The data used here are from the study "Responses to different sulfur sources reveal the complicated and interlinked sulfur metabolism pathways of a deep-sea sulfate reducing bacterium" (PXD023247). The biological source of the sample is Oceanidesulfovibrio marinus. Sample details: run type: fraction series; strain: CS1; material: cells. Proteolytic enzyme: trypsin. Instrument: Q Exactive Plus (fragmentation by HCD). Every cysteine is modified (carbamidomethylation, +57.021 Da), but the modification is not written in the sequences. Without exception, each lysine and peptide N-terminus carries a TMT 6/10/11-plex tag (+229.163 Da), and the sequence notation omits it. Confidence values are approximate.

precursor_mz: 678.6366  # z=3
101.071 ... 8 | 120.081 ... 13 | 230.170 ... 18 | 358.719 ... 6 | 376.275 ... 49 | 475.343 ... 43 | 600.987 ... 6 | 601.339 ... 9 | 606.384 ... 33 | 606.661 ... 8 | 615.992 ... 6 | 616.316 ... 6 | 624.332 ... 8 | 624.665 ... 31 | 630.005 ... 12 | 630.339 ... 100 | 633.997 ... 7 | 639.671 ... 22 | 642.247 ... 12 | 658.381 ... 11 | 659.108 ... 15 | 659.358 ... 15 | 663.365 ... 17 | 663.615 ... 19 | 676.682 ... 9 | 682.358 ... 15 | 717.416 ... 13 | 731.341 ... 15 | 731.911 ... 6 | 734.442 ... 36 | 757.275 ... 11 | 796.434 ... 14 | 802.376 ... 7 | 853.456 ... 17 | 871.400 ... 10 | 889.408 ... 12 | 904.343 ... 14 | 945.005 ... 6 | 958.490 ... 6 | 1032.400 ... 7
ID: EEQDASLQFDFCCR
Posterior probability: 0.99
Molecular formula: C82[13C]4H129N22[15N]O30S2
Bonds covered: 8 of 13
From protein: Fumarate reductase iron-sulfur subunit (DQK91_19495, A0A6P1ZFC1)
Precursor neutral mass: 2032.888 Da
Peaks accounted for: 101.071 [Imm-Q]; 120.081 [Imm-F]; 230.170 [cleaved tag]; 616.316 [b3+]; 642.247 [y4+]; 731.341 [b4+]; 757.275 [y5+]; 802.376 [b5+]; 871.400 [b6-H2O+]; 889.408 [b6+]; 904.343 [y6+]; 1032.400 [y7+]